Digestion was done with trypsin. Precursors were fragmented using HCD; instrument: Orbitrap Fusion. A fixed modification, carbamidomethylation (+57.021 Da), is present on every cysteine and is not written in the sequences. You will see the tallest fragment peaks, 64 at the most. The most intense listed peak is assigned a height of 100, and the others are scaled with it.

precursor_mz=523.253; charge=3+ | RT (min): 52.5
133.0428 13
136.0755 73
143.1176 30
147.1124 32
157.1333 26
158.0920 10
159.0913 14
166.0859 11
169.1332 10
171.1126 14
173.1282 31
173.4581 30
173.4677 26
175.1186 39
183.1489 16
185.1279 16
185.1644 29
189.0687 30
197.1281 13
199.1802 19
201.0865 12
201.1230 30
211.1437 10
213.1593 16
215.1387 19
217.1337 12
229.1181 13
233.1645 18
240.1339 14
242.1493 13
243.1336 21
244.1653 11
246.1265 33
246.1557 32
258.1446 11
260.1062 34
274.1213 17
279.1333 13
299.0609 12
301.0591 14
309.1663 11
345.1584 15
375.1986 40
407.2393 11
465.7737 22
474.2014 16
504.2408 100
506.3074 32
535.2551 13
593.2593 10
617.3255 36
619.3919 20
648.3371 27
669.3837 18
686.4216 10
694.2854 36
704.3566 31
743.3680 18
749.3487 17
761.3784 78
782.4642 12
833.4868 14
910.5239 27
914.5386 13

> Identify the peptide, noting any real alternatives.
CLAEYGLGSLEEAR [99%]

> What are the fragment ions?
504.2408 y(4), 761.3784 y(7), 136.0755 immonium Y, 375.1986 y(3), 175.1186 y(1), 617.3255 y(5), 694.2854 b(6), 246.1265 a(2), 246.1557 y(2), 173.1282 internal-SL-28, 704.3566 y(6), 143.1176 internal-GL-28, 201.1230 internal-SL, 157.1333 internal-LA-28, 243.1336 internal-LE, 215.1387 internal-LE-28, 743.3680 y(7)-18, 274.1213 b(2), 185.1279 internal-LA, 474.2014 b(4), 345.1584 b(3), 240.1339 internal-LGS-18, 171.1126 internal-GL, 133.0428 a(1), 201.0865 internal-AE, 309.1663 y(5)^2, 258.1446 internal-LGS, 158.0920 y(1)-17

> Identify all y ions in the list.
y1, y2, y3, y4, y5, y6 and y7.

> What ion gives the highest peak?
The peak at m/z 504.2408 belongs to y(4), i.e. the last 4 residues (EEAR), charge 1+.

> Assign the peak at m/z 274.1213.
mz=274.1213; ion=b(2); description=the first 2 residues (CL), charge 1+

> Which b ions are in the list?
b2, b3, b4 and b6.